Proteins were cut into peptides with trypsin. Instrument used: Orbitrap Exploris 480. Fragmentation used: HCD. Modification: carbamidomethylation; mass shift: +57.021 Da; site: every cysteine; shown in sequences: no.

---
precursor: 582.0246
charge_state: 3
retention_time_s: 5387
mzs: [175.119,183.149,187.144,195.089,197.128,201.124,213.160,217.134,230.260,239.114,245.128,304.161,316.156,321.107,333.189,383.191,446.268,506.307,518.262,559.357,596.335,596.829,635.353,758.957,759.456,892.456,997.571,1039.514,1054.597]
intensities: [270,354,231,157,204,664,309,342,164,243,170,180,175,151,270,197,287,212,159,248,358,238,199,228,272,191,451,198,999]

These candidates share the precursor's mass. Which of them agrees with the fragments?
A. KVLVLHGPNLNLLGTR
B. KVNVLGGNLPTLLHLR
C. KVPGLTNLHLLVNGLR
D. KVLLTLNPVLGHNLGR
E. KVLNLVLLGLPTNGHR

A: KVLVLHGPNLNLLGTR. b and y ions matched in the spectrum: 8 for A, 2 for B, 2 for C, 3 for D and 2 for E.

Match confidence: near certain, 99%
Fragment matches:
- 175.119: y(1) +R
- 333.189: y(3) +GT
- 446.268: y(4) +L
- 559.357: y(5) +L
- 997.571: y(9)
- 1054.597: y(10) +G
- 596.335: y(11)^2 +H
- 758.957: y(14)^2 +LVL
- 506.307: y(14)^3
- 316.156: y(3)-NH3
- 195.089: int HG
- 213.160: int VL
- 759.456: y(14)^2 iso1